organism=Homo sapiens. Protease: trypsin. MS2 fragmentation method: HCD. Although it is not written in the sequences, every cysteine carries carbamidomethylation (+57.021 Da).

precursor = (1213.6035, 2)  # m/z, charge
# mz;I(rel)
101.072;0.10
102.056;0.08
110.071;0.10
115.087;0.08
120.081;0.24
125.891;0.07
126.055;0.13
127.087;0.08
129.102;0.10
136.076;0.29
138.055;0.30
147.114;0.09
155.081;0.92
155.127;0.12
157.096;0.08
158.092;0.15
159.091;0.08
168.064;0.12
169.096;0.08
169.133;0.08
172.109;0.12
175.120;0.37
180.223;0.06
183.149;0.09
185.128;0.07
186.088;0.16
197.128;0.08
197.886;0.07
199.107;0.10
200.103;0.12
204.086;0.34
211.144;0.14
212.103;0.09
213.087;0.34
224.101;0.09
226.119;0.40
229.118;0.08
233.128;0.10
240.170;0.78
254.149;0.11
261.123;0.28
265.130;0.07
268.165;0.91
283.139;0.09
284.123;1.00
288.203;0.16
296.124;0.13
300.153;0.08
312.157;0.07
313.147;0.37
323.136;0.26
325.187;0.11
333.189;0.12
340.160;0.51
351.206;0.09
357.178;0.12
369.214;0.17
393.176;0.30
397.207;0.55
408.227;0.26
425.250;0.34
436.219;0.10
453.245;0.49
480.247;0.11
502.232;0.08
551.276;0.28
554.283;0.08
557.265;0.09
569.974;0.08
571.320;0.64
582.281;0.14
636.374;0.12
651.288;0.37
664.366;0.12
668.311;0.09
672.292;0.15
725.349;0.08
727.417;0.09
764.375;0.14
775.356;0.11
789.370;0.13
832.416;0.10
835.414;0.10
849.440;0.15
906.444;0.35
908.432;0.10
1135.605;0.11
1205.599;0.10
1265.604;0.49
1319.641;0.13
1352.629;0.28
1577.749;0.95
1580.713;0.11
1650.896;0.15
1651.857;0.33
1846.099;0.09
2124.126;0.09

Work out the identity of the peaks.
284.12 int. PDA, 1577.75 y14, 268.17 int. PGI, 397.21 int. IPDA, 340.16 b4, 453.25 b5, 1265.60 y11, 226.12 int. APG, 651.29 y5, 906.44 y8, 425.25 a5, 1352.63 y12, 323.14 b4-NH3, 120.08 immonium F, 186.09 b2, 849.44 b9, 158.09 a2, 764.38 y6, 789.37 y14²⁺, 333.19 y2, 480.25 int. PGIPD, 832.42 b9-NH3, 835.41 y7, 101.07 immonium Q, 436.22 b5-NH3, 129.10 y1-H2O, 147.11 y1, 668.31 y12-NH3²⁺, 283.14 b3, 159.09 immonium W, 300.15 int. DAL, 502.23 int. PFDAA, 265.13 b3-H2O

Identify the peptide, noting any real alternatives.
NAPGIPDALPQSPFDAALCSAWK (0.99)